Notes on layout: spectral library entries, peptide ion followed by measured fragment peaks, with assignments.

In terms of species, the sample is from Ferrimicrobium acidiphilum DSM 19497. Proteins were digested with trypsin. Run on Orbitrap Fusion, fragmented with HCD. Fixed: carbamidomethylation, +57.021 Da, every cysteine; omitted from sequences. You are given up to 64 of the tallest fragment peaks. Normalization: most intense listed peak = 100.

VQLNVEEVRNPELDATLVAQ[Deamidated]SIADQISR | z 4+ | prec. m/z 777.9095
173.39 74
173.41 14
175.12 10 y1
196.43 8
211.11 10 b2-NH3
228.13 19 b2
262.15 18 y2
270.11 10
354.56 8
375.24 12 y3
382.20 8
503.29 23 y4
545.29 11
597.31 16
597.65 31
604.32 9
618.32 47 y5
619.32 19
635.01 24
641.01 15
674.03 22
689.36 100 y6
690.35 61
704.37 20 b12(2+)
760.91 14 b13(2+)
763.73 15
782.41 17
790.91 11
802.45 31 y7
803.43 28
818.43 34 b14(2+)
838.44 11
853.93 16 b15(2+)
854.44 21
889.48 52 y8
890.47 49
895.46 76 b16-H2O(2+)
904.46 39 b16(2+)
938.01 9
952.00 50 b17-H2O(2+)
961.01 42 b17(2+)
1001.51 17
1002.04 10 b18-NH3(2+)
1004.53 10
1010.55 16 b18(2+)
1011.04 39
1018.52 59 y9
1047.06 12
1082.53 16
1089.55 67 y10
1145.10 13 b21-H2O(2+)
1182.62 10
1188.62 25 y11
1189.61 16
1520.78 11
Confidence: 0.98

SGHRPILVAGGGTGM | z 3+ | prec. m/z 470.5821
129.10 6
136.08 7
150.06 24 y1
163.04 6
175.12 7
180.10 28
189.09 10
207.08 14 y2
247.11 6
261.13 8
266.65 8
325.19 8
367.22 9
381.22 13 b7(2+)
382.54 10
414.19 10
430.76 25 b8(2+)
438.74 10
466.28 13 b9(2+)
489.28 14
494.27 17
494.79 12 b10(2+)
508.25 17
523.30 17 b11(2+)
523.80 19 b11(2+) 13C
531.28 11
547.30 9
551.81 10 b12(2+)
562.31 9
588.35 10
593.33 20 b13-H2O(2+)
597.83 12
630.82 12
680.34 100
761.45 10 b7
827.37 14
860.51 13 b8
1040.05 8
Confidence: 0.99

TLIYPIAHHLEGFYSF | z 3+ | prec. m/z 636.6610
166.09 92 y1
187.14 100 a2
207.11 10
215.14 86 b2
235.11 12 y2-H2O
249.16 19
253.12 70 y2
328.22 58 b3
451.32 10
487.76 12
491.29 17 b4
501.77 13
569.30 17
583.30 30
614.39 8
617.81 9
625.84 14
626.81 17
639.84 12
644.86 10 b11(2+)
650.83 8
664.83 11
669.39 8 int. PIAHHL
673.37 31 b12(2+)
699.33 9
700.34 17 y12-H2O(2+)
708.34 12
709.35 28 y12(2+)
727.46 10
732.91 55
746.90 55 b13(2+)
755.88 14
781.88 9 y13-H2O(2+)
790.89 13 y13(2+)
798.42 11
814.45 13
828.44 16 b14(2+)
828.93 19 b14(2+) 13C
832.46 8
847.42 13 y14(2+)
855.44 12
862.94 14 b15-H2O(2+)
863.44 23 b15-H2O(2+) 13C
871.96 9 b15(2+)
872.46 16 b15(2+) 13C
955.55 10
974.52 18
1002.52 40
1019.53 9
1074.58 7
1137.58 22
1138.59 14
1159.68 9 b10
1165.58 51
1167.58 11
1234.60 28
1252.62 22
1278.64 12
1328.66 11
1397.67 11
1398.65 10
1416.65 9
1417.71 13 y12
1492.83 8
Confidence: 0.99